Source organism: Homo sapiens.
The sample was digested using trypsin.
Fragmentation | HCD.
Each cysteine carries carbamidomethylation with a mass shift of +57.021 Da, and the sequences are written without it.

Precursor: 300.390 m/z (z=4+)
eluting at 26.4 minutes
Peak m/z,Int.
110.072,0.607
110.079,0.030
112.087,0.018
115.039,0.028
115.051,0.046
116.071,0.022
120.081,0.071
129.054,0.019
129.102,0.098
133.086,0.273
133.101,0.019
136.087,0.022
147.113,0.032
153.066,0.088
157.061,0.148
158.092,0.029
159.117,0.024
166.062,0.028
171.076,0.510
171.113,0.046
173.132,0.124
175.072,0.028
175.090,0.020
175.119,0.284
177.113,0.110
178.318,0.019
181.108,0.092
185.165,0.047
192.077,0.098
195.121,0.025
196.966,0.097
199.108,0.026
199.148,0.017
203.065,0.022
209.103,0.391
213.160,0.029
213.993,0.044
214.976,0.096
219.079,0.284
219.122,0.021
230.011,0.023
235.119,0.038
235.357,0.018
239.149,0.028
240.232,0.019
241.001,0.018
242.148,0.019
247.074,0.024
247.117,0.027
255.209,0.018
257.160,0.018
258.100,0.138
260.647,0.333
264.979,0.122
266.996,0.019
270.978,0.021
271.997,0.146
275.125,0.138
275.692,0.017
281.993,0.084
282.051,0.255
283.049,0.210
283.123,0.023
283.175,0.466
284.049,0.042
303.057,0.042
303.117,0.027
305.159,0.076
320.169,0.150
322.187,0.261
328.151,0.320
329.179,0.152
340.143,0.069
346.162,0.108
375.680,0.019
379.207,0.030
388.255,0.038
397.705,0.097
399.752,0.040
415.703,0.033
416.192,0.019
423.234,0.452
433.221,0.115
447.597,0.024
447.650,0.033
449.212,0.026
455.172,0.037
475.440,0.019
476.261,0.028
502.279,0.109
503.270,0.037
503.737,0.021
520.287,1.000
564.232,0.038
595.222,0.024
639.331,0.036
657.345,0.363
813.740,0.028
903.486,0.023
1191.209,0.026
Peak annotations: 175.119 -> y1 +R, 322.187 -> y2 +F, 423.234 -> y3 +T, 520.287 -> y4 +P, 260.647 -> y4^2, 657.345 -> y5 +H, 329.179 -> y5^2, 397.705 -> y6^2 +H, 433.221 -> y7^2 +A, 203.065 -> b2 +SD, 158.092 -> y1-NH3, 305.159 -> y2-NH3, 502.279 -> y4-H2O, 639.331 -> y5-H2O, 320.169 -> y5-H2O^2, 175.072 -> a2, 171.113 -> int(PT-CO), 181.108 -> int(AH-CO), 199.108 -> int(PT), 209.103 -> int(AH), 219.079 -> int(DM-CO), 235.119 -> int(HP), 247.074 -> int(DM), 275.125 -> int(HH), 340.143 -> int(MAH), 346.162 -> int(AHH), 455.172 -> int(DMAH), 110.072 -> imm H, 112.087 -> imm R-NH3, 120.081 -> imm F
Peptide matches: {"SDMAHHPTFR": 0.99}
Mods: none | Calculated mass: 1197.5349 Da | Cleavages seen: 8 of 9 | Source protein: Lethal(3)malignant brain tumor-like protein 2 (L3MBTL2, Q969R5) | Protein positions: 395-404 | Protein's organism: Homo sapiens | Precursor neutral mass: 1197.531 Da | Residues the ladder does not order: S1-D2